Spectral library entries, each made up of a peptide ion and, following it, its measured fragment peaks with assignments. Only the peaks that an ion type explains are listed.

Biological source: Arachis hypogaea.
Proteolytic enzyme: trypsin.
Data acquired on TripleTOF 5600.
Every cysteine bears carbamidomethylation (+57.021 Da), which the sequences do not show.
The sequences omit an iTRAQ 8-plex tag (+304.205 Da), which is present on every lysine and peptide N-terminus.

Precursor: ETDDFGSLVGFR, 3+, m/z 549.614
BEGIN PEAKS
158.092 191 [y1-NH3]
173.126 150 [int(SL-CO)]
175.119 388 [y1]
177.102 275 [int(FG-CO)]
201.122 76 [int(SL)]
205.097 121 [int(FG)]
217.083 95 [int(TD)]
240.134 155 [int(GSL-H2O)]
258.146 50 [int(GSL)]
305.161 145 [y2-NH3]
305.210 223 [whole tag]
322.188 114 [y2]
362.183 278 [y3-NH3]
379.210 741 [y3]
406.264 51 [a1]
434.252 796 [b1]
461.252 159 [y4-NH3]
478.280 1000 [y4]
517.289 89 [b2-H2O]
535.297 164 [b2]
591.360 243 [y5]
632.331 50 [b3-H2O]
650.327 361 [b3]
678.393 226 [y6]
717.402 233 [y7-H2O]
735.411 762 [y7]
747.357 68 [b4-H2O]
765.352 967 [b4]
882.496 89 [y8]
912.415 88 [b5]
969.441 55 [b6]
1038.470 145 [b7-H2O]
1056.484 68 [b7]
END PEAKS
Confidence: 0.99

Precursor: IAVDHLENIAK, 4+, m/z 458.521
BEGIN PEAKS
110.070 985 [Imm-H]
225.098 78 [int(DH-CO)]
253.094 190 [int(DH)]
390.299 60 [a1]
418.296 449 [b1]
423.198 69 [int(AVDH)]
451.315 718 [y1]
477.282 96 [b6²⁺]
489.333 311 [b2]
522.359 197 [y2]
588.401 89 [b3]
703.425 1000 [b4]
812.488 165 [a5]
840.487 579 [b5]
1082.617 261 [b7]
1196.655 396 [b8]
END PEAKS
Confidence: 0.90

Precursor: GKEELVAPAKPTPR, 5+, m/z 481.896
BEGIN PEAKS
175.120 161 [y1]
255.144 190 [y2-NH3]
362.228 317 [b1]
452.253 130 [y4-H2O]
470.274 668 [y4]
487.307 151 [y6²⁺]
535.827 580 [y7²⁺]
794.532 333 [b2]
895.570 156 [a3]
923.562 525 [b3]
1024.615 295 [a4]
1052.599 1000 [b4]
1052.656 212 [y7-H2O]
1123.703 110 [y8-H2O]
1141.704 364 [y8]
1165.695 696 [b5]
1240.755 112 [y9]
1246.772 152 [b6-H2O]
END PEAKS
Confidence: 0.99